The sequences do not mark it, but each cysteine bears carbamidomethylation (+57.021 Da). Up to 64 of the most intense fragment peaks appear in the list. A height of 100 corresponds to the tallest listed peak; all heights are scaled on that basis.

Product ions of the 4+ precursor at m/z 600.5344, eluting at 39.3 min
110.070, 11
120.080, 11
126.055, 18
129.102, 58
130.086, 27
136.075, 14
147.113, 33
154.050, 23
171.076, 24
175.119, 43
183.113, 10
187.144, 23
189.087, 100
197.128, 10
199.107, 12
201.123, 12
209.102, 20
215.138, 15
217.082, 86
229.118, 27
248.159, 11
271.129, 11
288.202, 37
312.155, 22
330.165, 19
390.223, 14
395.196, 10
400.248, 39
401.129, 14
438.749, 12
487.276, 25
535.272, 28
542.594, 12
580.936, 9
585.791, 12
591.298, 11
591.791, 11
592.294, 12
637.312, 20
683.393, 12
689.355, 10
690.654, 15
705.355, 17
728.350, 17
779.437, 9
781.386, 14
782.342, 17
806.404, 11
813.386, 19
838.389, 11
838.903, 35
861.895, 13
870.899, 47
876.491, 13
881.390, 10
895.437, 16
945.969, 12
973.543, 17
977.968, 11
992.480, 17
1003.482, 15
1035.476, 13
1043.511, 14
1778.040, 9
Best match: SELDTIDSQHRVHEDIEM[Oxidation]TK
Assignment confidence: 0.99
Calculated mass: 2398.1071 Da; Precursor error: +0.6 ppm; Backbone bonds with an ion: 9 of 19; From protein: Excitatory amino acid transporter 2 (SLC1A2, P43004); Residues: 499-518; Measured neutral mass: 2398.108 Da
Peak assignments:
110.070, 11 [immonium H]
120.080, 11 [none]
126.055, 18 [none]
129.102, 58 [y1-H2O]
130.086, 27 [y1-NH3]
136.075, 14 [none]
147.113, 33 [y1]
154.050, 23 [none]
171.076, 24 [none]
175.119, 43 [none]
183.113, 10 [none]
187.144, 23 [none]
189.087, 100 [a2]
197.128, 10 [none]
199.107, 12 [none]
201.123, 12 [none]
209.102, 20 [none]
215.138, 15 [none]
217.082, 86 [b2]
229.118, 27 [none]
248.159, 11 [y2]
271.129, 11 [none]
288.202, 37 [none]
312.155, 22 [b3-H2O]
330.165, 19 [b3]
390.223, 14 [none]
395.196, 10 [y3]
400.248, 39 [none]
401.129, 14 [none]
438.749, 12 [none]
487.276, 25 [none]
535.272, 28 [none]
542.594, 12 [y13+++]
580.936, 9 [y14+++]
585.791, 12 [none]
591.298, 11 [none]
591.791, 11 [none]
592.294, 12 [none]
637.312, 20 [none]
683.393, 12 [none]
689.355, 10 [none]
690.654, 15 [y17+++]
705.355, 17 [none]
728.350, 17 [y18+++]
779.437, 9 [none]
781.386, 14 [y13-CH4SO++]
782.342, 17 [none]
806.404, 11 [none]
813.386, 19 [y13++]
838.389, 11 [none]
838.903, 35 [y14-CH4SO++]
861.895, 13 [y14-H2O++]
870.899, 47 [y14++]
876.491, 13 [none]
881.390, 10 [y7]
895.437, 16 [none]
945.969, 12 [y16-CH4SO++]
973.543, 17 [none]
977.968, 11 [y16++]
992.480, 17 [none]
1003.482, 15 [y17-CH4SO++]
1035.476, 13 [y17++]
1043.511, 14 [none]
1778.040, 9 [none]

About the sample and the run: The specimen is from Homo sapiens. The digest was prepared with trypsin. Precursor fragmentation: HCD.